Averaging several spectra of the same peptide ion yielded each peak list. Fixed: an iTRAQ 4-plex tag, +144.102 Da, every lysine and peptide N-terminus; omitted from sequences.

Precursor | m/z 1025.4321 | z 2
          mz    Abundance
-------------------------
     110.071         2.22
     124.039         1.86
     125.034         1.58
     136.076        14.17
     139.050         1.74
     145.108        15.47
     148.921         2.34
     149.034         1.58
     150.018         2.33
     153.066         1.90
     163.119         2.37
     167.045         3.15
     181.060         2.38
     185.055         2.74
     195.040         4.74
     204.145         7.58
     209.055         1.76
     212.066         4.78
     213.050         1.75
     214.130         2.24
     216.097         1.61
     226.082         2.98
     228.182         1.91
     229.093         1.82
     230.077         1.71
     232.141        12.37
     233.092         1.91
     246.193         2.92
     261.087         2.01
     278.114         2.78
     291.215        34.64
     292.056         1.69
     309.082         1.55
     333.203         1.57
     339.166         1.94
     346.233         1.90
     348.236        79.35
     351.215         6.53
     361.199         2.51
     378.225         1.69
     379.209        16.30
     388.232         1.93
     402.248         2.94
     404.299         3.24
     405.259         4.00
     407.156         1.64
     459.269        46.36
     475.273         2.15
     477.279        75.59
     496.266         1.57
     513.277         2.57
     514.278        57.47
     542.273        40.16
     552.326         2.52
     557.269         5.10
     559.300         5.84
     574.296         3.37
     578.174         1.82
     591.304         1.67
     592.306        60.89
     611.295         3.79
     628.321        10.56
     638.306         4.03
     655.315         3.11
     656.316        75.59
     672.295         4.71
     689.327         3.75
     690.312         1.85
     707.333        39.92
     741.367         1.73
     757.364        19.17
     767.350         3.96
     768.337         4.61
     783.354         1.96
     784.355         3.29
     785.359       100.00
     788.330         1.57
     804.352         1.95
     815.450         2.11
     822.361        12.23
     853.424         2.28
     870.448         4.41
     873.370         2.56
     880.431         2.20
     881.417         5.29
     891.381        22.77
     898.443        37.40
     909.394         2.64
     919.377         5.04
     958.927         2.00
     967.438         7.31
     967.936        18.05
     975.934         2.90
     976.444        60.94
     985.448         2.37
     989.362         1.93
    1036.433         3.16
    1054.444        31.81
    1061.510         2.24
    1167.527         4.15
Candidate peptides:
1) SFYNEIYS[Phospho]DDDEGK - 0.99
Elemental formula: C81[13C]6H125N18[15N]2O35P
Monoisotopic mass: 2048.8496 Da
Share of listed intensity explained: 84%
Residues the ladder does not order: none
What each peak is:
  136.076 imm. Y
  145.108 tag ion
  204.145 a1
  232.141 b1
  278.114 internal YN
  291.215 y1
  348.236 y2
  351.215 a2
  361.199 b2-H2O
  379.209 b2
  407.156 internal YNE
  459.269 y3-H2O
  477.279 y3
  514.278 a3
  542.273 b3
  574.296 y4-H2O
  592.306 y4
  628.321 a4
  638.306 b4-H2O
  656.316 b4
  689.327 y5-H2O
  690.312 y5-NH3
  707.333 y5
  757.364 a5
  767.350 b5-H2O
  768.337 b5-NH3
  785.359 b5
  804.352 y6-H2O
  822.361 y6
  870.448 a6
  880.431 b6-H2O
  881.417 b6-NH3
  891.381 y7-H3PO4
  898.443 b6
  976.444 p-H3PO4++
  989.362 y7
  1054.444 y8-H3PO4
  1061.510 b7
  1167.527 y9-H3PO4

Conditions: The sample originates from Plasmodium falciparum. The peptide ions were fragmented by HCD.